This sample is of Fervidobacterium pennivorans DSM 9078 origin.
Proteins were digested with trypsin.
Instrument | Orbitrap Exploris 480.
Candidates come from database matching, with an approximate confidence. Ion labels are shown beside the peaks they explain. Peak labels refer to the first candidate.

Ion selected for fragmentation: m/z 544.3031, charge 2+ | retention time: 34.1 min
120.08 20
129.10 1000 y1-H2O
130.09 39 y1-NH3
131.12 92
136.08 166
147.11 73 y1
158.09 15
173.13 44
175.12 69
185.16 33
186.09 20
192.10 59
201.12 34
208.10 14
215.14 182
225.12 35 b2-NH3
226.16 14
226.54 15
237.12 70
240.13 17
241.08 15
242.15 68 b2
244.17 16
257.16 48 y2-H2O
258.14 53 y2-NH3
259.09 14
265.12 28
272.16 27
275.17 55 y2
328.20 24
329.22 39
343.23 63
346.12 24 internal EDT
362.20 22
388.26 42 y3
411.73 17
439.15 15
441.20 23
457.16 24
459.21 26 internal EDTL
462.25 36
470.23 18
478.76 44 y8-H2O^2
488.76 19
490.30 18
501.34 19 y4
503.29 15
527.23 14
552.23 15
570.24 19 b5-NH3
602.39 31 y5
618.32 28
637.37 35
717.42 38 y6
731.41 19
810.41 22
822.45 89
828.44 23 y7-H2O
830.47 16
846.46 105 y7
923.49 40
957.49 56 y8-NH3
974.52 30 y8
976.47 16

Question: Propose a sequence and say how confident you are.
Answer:
1) IQEDTLIQK, probability 99%